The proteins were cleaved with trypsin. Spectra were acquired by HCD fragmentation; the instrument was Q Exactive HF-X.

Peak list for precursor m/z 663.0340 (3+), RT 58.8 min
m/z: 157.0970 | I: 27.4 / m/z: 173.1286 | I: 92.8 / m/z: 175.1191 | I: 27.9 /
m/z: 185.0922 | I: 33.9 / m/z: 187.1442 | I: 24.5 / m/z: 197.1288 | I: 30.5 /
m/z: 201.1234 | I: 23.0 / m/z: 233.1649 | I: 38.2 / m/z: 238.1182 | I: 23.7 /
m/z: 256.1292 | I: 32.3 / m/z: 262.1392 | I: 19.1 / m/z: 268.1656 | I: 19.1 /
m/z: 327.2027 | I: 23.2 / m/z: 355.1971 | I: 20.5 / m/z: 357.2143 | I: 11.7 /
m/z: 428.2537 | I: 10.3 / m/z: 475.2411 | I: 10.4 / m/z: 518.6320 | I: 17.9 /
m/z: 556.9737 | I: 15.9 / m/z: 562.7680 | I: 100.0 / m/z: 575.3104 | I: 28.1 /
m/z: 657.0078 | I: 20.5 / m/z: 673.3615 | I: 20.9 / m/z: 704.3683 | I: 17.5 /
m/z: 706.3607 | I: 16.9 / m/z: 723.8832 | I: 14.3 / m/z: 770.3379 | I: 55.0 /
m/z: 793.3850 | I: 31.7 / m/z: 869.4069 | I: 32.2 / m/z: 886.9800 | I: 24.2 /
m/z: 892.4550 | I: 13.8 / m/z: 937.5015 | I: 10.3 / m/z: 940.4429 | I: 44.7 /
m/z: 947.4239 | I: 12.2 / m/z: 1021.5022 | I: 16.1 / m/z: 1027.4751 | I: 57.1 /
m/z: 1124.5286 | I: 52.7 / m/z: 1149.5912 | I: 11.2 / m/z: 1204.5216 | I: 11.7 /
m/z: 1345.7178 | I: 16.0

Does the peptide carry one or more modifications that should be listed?
The answer is no.

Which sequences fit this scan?
#1 LTAALATPVKEVSMGTIER (near certain, 99%)

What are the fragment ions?
175.1191: y1
187.1442: a2
197.1288: b2-H2O
268.1656: b3-H2O
327.2027: internal AALA
357.2143: b4
575.3104: y5
673.3615: y12++
706.3607: y6
723.8832: y13++
793.3850: y7
886.9800: y17++
892.4550: y8
937.5015: y18++
1021.5022: y9
1149.5912: y10
1345.7178: y12

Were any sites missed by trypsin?
It contains 1, located after K10.

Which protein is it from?
Midasin (Mdn1, A2ANY6), residues 4197 to 4215.

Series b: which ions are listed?
b4.

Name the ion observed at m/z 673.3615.
The signal at m/z 673.3615 corresponds to y12++, namely the last 12 residues (PVKEVSMGTIER), charge 2+.